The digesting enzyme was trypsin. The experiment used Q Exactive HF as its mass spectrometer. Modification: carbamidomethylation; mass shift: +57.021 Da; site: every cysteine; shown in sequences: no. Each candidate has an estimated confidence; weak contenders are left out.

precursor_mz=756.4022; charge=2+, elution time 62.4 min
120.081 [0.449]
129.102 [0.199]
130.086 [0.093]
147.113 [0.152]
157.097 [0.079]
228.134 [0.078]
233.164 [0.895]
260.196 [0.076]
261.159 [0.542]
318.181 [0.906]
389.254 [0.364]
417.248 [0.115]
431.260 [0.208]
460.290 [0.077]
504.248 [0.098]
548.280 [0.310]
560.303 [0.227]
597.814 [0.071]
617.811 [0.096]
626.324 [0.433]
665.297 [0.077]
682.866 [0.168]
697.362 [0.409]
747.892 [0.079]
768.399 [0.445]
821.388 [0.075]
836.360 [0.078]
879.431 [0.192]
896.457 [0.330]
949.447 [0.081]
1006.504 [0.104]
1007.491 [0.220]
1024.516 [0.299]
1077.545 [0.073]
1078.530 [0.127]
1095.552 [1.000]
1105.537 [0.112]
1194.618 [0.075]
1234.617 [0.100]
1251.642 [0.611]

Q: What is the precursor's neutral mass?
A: Take the m/z, subtract 1.00728, multiply what remains by 2, and you get 1510.790 Da.

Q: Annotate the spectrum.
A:
m/z 147.113: y1 +K
m/z 260.196: y2 +L
m/z 431.260: y4 +GN
m/z 560.303: y5 +E
m/z 697.362: y6 +H
m/z 768.399: y7 +A
m/z 896.457: y8 +Q
m/z 1024.516: y9 +Q
m/z 1095.552: y10 +A
m/z 548.280: y10++
m/z 1194.618: y11 +V
m/z 597.814: y11++
m/z 1251.642: y12 +G
m/z 626.324: y12++
m/z 682.866: y13++ +L
m/z 261.159: b2 +FL
m/z 318.181: b3 +G
m/z 417.248: b4 +V
m/z 129.102: y1-H2O
m/z 130.086: y1-NH3
m/z 879.431: y8-NH3
m/z 1006.504: y9-H2O
m/z 1007.491: y9-NH3
m/z 504.248: y9-NH3++
m/z 1077.545: y10-H2O
m/z 1078.530: y10-NH3
m/z 233.164: a2
m/z 389.254: a4
m/z 747.892: parent-NH3++
m/z 157.097: int GV
m/z 228.134: int NL
m/z 120.081: F immonium

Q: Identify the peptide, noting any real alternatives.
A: FLGVAQQAHEGNLK
How sure: 0.99
Not ruled out: none found